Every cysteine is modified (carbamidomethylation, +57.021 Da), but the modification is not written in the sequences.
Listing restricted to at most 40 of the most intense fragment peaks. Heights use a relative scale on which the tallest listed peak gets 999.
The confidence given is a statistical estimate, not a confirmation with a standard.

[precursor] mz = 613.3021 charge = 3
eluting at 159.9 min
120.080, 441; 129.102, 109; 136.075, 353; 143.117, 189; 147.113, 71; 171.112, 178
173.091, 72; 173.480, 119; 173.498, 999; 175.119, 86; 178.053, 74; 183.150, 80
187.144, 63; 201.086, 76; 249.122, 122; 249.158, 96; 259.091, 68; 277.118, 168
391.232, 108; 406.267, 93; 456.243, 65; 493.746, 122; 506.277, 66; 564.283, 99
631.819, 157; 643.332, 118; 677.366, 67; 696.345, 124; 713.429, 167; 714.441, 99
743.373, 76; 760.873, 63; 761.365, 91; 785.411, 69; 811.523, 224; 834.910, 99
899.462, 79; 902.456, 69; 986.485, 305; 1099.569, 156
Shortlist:
- VAFEEYISNAAHMLSR, 99%
Mass error: +0.9 ppm
Bond coverage: 11 of 15
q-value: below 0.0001
From protein: Triple functional domain protein (Trio, Q0KL02)
Protein positions: 218-233
Precursor neutral mass: 1836.884 Da
Fragment annotation:
175.12,y1
506.28,y4
643.33,y5
785.41,y7
899.46,y8
986.49,y9
493.75,y9²⁺
1099.57,y10
631.82,y11²⁺
696.35,y12²⁺
760.87,y13²⁺
171.11,b2
143.12,a2
249.12,internal FE-CO
259.09,internal EE
277.12,internal FE
120.08,immonium F
136.08,immonium Y

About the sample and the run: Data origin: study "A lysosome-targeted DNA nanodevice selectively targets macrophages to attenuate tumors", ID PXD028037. The sample is from Mus musculus. Proteolysis was carried out with trypsin. Data were collected with HCD fragmentation on Orbitrap Fusion Lumos.